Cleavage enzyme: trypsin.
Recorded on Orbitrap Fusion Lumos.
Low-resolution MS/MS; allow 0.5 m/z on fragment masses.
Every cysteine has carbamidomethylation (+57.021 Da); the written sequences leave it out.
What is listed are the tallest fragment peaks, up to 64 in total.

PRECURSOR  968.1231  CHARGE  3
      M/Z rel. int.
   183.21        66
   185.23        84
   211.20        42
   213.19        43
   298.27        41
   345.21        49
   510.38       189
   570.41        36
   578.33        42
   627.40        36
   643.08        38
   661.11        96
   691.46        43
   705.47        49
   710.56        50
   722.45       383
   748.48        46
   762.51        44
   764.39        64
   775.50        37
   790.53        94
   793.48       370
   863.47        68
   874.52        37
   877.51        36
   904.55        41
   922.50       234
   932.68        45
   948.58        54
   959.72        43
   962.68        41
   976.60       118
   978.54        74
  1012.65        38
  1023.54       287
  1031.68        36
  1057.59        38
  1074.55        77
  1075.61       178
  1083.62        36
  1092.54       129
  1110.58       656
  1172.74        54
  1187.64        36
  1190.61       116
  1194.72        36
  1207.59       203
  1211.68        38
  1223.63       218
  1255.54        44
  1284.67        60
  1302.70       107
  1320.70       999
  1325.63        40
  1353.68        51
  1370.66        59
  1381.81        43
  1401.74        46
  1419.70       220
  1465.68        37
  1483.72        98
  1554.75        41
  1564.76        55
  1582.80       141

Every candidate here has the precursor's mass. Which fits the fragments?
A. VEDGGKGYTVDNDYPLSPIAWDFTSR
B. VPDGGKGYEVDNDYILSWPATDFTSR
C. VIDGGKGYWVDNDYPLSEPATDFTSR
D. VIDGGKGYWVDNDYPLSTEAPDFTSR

D.

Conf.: 0.99
Identified fragments:
185.23  a2
213.19  b2
345.21  y3-18
510.38  y4
570.41  b6
627.40  b7
661.11  y12(2+)
705.47  y6-17
710.56  b13(2+)
722.45  y6
762.51  a8
775.50  y7-18
790.53  b8
793.48  y7
904.55  y8-18
922.50  y8
948.58  a9
976.60  b9
1023.54  y9
1075.61  b10
1092.54  y10-18
1110.58  y10
1190.61  b11
1223.63  y11
1302.70  y12-18
1320.70  y12
1401.74  b13-18
1419.70  b13
1483.72  y13
1564.76  b14-18
1582.80  b14